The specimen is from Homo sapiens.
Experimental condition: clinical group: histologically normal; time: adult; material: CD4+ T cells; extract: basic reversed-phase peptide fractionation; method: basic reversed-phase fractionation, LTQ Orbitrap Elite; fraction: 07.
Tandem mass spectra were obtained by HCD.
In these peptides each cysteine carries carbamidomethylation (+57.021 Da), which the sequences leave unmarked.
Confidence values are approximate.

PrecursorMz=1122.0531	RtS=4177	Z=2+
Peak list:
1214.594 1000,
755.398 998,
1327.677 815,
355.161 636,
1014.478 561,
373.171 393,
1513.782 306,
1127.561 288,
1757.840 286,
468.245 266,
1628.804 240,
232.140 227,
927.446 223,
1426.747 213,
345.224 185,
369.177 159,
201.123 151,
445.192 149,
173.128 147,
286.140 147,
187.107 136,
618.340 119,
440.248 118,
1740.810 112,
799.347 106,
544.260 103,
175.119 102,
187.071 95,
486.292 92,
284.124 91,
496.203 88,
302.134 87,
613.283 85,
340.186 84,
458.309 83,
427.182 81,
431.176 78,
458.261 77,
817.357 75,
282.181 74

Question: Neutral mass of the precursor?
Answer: 2242.092 Da, obtained as 2 × (m/z − 1.00728).

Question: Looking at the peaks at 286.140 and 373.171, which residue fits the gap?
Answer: The distance between the peaks is 87.031, which fits the residue mass of serine (S), 87.032.

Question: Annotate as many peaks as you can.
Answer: 175.12 = y1 | 232.14 = y2 | 345.22 = y3 | 458.31 = y4 | 618.34 = y5 | 755.40 = y6 | 927.45 = y8 | 1014.48 = y9 | 1127.56 = y10 | 1214.59 = y11 | 1327.68 = y12 | 1426.75 = y13 | 1513.78 = y14 | 1628.80 = y15 | 1757.84 = y16 | 187.07 = b2 | 286.14 = b3 | 373.17 = b4 | 817.36 = b8 | 1740.81 = y16-NH3 | 355.16 = b4-H2O | 468.25 = b5-H2O | 799.35 = b8-H2O | 173.13 = int SI-CO | 187.11 = int VS | 201.12 = int SI | 284.12 = int DVS-H2O | 302.13 = int DVS | 431.18 = int EDSV | 445.19 = int SIED

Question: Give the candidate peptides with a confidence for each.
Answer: ADVSIEDSVISLSGDHCIIGR 99%

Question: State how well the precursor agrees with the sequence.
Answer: The computed m/z is 1122.0523; the error is therefore +0.8 ppm.

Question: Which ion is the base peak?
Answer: That peak, m/z 1214.594, is y11: the last 11 residues (SLSGDHCIIGR), charge 1+.

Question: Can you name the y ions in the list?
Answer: y1, y2, y3, y4, y5, y6, y8, y9, y10, y11, y12, y13, y14, y15 and y16.

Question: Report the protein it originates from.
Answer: Superoxide dismutase [Cu-Zn] (SOD1, P00441), residues 96 to 116.